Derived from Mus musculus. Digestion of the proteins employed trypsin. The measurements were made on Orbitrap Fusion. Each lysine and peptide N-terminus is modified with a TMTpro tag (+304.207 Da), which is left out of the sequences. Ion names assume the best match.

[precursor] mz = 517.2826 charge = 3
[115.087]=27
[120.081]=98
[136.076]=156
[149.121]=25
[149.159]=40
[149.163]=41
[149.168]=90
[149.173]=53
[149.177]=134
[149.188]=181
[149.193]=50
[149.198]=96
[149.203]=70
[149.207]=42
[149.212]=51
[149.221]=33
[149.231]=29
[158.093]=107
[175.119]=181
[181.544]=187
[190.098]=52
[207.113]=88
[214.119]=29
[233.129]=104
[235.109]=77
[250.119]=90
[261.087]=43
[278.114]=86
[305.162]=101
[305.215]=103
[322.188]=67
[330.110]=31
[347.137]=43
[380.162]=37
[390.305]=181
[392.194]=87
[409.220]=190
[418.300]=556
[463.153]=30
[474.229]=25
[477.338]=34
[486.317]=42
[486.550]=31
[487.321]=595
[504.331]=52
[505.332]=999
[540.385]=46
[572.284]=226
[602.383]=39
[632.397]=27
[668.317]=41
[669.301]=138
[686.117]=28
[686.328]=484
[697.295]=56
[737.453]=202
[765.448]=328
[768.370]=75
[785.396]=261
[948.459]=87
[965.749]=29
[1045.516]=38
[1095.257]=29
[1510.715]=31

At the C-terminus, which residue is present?
Arginine (R).

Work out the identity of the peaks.
y1 at 175.119, y2 at 322.188, y3 at 409.220, y4 at 572.284, y5 at 686.328, y6 at 785.396, y7 at 948.459, y8 at 1045.516, b1 at 418.300, b2 at 505.332, b3 at 602.383, b4 at 765.448, y1-NH3 at 158.093, y2-NH3 at 305.162, y3-NH3 at 392.194, y5-H2O at 668.317, y5-NH3 at 669.301, y6-NH3 at 768.370, b2-H2O at 487.321, a1 at 390.305, a2 at 477.338, a4 at 737.453, SF-CO internal at 207.113, VN internal at 214.119, SF internal at 235.109, NY-CO internal at 250.119, NY internal at 278.114, immonium F at 120.081, immonium Y at 136.076, cleaved tag at 305.215

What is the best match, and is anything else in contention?
LSPYVNYSFR (99%)